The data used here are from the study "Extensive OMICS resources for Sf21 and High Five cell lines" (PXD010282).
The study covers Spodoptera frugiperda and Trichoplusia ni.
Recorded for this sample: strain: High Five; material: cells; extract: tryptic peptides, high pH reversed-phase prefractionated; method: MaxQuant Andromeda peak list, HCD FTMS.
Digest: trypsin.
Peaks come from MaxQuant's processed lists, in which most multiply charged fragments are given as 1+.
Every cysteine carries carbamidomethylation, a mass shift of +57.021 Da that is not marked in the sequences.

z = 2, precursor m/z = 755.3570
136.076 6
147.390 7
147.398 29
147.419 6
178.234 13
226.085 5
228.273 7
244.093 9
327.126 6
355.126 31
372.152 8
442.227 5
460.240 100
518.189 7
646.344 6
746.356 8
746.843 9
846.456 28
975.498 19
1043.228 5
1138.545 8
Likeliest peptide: QDQYETVSVPSEK (99%)
PTMs: none | Monoisotopic mass: 1508.6995 Da | Precursor mass error: -0.0 ppm | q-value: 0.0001 | Organism: Trichoplusia ni | Neutral mass: 1508.699 Da
Peaks accounted for:
136.076,Imm-Y
226.085,b2-H2O
244.093,b2
355.126,b3-NH3
372.152,b3
442.227,y4-H2O
460.240,y4
518.189,b4-NH3
646.344,y6
746.356,prec-H2O++
746.843,prec-NH3++
846.456,y8
975.498,y9